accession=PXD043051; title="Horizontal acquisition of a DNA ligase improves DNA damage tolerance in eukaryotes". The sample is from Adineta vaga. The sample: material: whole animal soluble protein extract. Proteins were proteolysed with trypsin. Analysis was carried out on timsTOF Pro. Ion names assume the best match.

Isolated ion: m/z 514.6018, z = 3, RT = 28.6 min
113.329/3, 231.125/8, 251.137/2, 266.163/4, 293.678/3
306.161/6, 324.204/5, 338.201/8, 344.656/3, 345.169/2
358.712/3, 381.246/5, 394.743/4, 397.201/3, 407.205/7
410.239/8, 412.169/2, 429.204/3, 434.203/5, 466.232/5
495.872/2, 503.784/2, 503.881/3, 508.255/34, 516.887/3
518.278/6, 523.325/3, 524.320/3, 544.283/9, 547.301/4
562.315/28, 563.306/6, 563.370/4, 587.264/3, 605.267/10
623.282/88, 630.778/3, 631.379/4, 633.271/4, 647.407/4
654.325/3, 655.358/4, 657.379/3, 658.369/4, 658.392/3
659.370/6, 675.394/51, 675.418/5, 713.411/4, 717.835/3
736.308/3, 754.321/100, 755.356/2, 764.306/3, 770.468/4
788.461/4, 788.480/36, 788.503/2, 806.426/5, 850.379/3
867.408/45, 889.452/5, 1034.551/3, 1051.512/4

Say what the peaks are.
b2 (266.163); y2 (306.161); b6^2 (338.201); b7^2 (394.743); y3 (407.205); internal-PQAL (410.239); y7^2 (434.203); y4 (508.255); internal-PQALL (523.325); b5 (562.315); y5-H2O (605.267); y5 (623.282); b6-H2O (657.379); b6-NH3 (658.369); b6 (675.394); y6-H2O (736.308); y6 (754.321); b7-H2O (770.468); b7 (788.480); y7-NH3 (850.379); y7 (867.408); b9 (1034.551)

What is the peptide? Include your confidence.
KHPQALLMDTTMR (high)

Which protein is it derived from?
pyruvate carboxylase (IZO911_LOCUS20472, A0A814KS66, Adineta steineri), residues 565 to 577; the same sequence is also encoded elsewhere (other genes: 6).